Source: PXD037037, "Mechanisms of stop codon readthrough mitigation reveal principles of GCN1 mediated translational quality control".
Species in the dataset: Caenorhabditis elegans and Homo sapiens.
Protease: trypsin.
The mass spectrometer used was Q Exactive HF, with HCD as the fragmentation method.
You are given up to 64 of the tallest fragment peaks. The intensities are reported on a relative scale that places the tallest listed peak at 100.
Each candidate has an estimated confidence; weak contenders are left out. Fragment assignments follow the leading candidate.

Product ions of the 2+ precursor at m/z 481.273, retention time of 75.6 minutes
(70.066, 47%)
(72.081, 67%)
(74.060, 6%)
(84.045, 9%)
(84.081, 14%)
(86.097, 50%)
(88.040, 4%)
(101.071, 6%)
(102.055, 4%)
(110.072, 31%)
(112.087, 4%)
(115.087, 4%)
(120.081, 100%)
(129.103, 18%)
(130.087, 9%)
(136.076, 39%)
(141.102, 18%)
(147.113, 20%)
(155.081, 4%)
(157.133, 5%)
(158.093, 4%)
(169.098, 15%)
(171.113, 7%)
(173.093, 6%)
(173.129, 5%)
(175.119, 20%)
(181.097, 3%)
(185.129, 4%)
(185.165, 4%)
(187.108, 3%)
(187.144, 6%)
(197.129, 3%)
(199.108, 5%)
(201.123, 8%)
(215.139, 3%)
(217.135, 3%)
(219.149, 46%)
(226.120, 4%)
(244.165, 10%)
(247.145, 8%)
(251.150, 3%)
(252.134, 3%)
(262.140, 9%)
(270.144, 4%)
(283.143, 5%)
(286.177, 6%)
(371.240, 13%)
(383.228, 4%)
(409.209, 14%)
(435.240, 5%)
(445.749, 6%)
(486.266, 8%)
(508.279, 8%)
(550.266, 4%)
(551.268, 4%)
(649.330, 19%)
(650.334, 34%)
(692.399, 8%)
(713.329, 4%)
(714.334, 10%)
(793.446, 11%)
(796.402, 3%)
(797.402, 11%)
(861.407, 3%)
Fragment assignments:
- y1, 147.11
- y2, 262.14
- y3, 409.21
- y4, 508.28
- y6, 692.40
- y7, 793.45
- y8++, 445.75
- b2, 169.10
- b3, 270.14
- y1-H2O, 129.10
- y1-NH3, 130.09
- b3-H2O, 252.13
- a2, 141.10
- internal TA-H2O, 155.08
- internal AI-CO, 157.13
- internal PT-CO, 171.11
- internal TA, 173.09
- internal PT-H2O, 181.10
- internal AI, 185.13
- internal PT, 199.11
- internal VF-CO, 219.15
- internal VF, 247.15
- internal TAI, 286.18
- internal PTAI, 383.23
- P immonium, 70.07
- V immonium, 72.08
- T immonium, 74.06
- K-NH3 immonium, 84.08
- L/I immonium, 86.10
- D immonium, 88.04
- F immonium, 120.08
Putative peptide: APTAIVFDK
Confidence: secure
Other contenders: -
PTMs: none; Theoretical neutral mass: 960.5280 Da; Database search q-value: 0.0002; From protein: tRNA (guanine-N(7)-)-methyltransferase non-catalytic subunit (wdr-4, Q23232); Residues: 116-124; Taxon: Caenorhabditis elegans; Measured neutral mass: 960.531 Da